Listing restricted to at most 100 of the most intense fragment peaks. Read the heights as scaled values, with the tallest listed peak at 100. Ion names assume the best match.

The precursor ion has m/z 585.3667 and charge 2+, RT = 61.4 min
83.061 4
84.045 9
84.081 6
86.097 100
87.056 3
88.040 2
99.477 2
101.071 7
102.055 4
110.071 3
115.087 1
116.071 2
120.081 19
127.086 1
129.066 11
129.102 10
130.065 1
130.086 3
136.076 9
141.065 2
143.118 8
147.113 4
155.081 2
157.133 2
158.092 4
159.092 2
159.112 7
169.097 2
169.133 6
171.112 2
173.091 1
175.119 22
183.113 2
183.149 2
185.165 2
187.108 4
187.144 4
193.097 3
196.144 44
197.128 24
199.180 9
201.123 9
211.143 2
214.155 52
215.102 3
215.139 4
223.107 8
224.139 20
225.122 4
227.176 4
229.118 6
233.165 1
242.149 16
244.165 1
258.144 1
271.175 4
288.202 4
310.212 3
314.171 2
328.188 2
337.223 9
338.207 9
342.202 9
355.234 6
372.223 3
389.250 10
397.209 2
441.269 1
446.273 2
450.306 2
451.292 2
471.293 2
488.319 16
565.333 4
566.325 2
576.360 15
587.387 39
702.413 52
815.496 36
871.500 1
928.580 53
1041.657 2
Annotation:
  84.05 imm. Q-NH3
  86.10 imm. L/I
  88.04 imm. D
  101.07 a1
  158.09 y1-NH3
  175.12 y1
  183.11 int(VT-H2O)
  187.11 int(DV-CO)
  187.14 int(TI-CO)
  197.13 int(TI-H2O)
  199.18 int(IL-CO)
  201.12 int(VT)
  214.16 a2
  215.10 int(DV)
  215.14 int(TI)
  224.14 b2-H2O
  225.12 b2-NH3
  227.18 int(IL)
  229.12 int(LD)
  242.15 b2
  271.18 y2-NH3
  288.20 y2
  314.17 int(DVV)
  328.19 int(LDV)
  337.22 b3-H2O
  338.21 b3-NH3
  342.20 int(LLD)
  355.23 b3
  372.22 y3-NH3
  389.25 y3
  441.27 int(LLDV)
  450.31 b4-H2O
  451.29 b4-NH3
  471.29 y4-NH3
  488.32 y4
  565.33 b5-H2O
  576.36 p-H2O++
  587.39 y5
  702.41 y6
  815.50 y7
  928.58 y8
  1041.66 y9
Best hit: QILLDVVTIR
Confidence: 99%
Other contenders: none found
Mods: none
Molecular formula: C53H96N14O15
Mass error: +0.8 ppm
Matched intensity: 76%
Backbone bonds with an ion: 9 of 9
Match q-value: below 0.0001
Protein: Man1/Src1 C-terminal domain-containing protein (PTTT1_LOCUS20516, A0A8J9X693)
Position in protein: 551-560
Neutral mass: 1168.719 Da
Stretches of unproven order: none

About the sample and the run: Taxonomy: Phaeodactylum tricornutum. Conditions of this sample: material: cells. The digestion used trypsin. Run on Q Exactive Plus.